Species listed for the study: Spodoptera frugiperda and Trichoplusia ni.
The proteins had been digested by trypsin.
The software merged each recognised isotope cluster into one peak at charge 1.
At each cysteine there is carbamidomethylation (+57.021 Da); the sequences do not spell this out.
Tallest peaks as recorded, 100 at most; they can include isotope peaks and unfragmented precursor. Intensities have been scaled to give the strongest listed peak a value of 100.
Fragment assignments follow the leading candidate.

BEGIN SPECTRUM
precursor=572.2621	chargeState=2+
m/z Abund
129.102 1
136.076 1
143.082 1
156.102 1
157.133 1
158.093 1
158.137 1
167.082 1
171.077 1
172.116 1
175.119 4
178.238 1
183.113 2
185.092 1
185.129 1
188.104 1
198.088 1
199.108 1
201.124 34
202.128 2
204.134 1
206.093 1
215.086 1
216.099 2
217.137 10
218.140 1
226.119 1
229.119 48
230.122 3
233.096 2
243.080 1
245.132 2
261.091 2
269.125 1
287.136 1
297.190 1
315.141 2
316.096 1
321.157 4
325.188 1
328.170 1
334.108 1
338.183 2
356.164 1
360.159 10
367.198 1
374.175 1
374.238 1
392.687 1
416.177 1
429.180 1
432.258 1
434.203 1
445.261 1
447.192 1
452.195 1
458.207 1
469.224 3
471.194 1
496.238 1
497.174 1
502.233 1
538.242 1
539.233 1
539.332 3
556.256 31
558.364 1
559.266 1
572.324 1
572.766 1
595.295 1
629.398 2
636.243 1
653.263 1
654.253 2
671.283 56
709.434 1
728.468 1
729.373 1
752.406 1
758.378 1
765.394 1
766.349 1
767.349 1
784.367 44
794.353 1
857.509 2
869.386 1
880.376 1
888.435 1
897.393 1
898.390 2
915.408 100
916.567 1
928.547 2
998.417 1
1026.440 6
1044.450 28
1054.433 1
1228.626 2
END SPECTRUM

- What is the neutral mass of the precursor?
  Take the m/z, subtract 1.00728, multiply what remains by 2, and you get 1142.510 Da.

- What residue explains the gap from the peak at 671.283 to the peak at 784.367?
  The peaks are 113.084 apart, matching leucine or isoleucine (L/I) with residue mass 113.084.

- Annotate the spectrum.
  175.12 → y_1
338.18 → y_2
469.22 → y_3
556.26 → y_4
671.28 → y_5
784.37 → y_6
392.69 → y_6++
915.41 → y_7
458.21 → y_7++
1044.45 → y_8
229.12 → b_2
360.16 → b_3
158.09 → y_1-NH3
321.16 → y_2-NH3
452.20 → y_3-NH3
538.24 → y_4-H2O
539.23 → y_4-NH3
654.25 → y_5-NH3
766.35 → y_6-H2O
897.39 → y_7-H2O
1026.44 → y_8-H2O
201.12 → a_2
217.14 → int. MI-CO
233.10 → int. EM-CO
243.08 → int. EM-H2O
245.13 → int. MI
261.09 → int. EM
316.10 → int. DSM-H2O
334.11 → int. DSM
356.16 → int. EMI-H2O
374.18 → int. EMI
447.19 → int. MIDS
497.17 → int. DSMY
136.08 → imm. Y
202.13 → a_2 isotope
218.14 → int. MI-CO isotope
230.12 → b_2 isotope

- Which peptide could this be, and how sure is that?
  VEMIDSMYR
Confidence in the match: confident, 99%

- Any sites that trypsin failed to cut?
  No, none.

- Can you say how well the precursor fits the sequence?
  Since the calculated m/z is 572.2623, the error works out to -0.3 ppm.

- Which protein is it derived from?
  Eukaryotic translation initiation factor 3 subunit E (LOC113502235, A0A7E5WFR3, Trichoplusia ni), residues 130 to 138.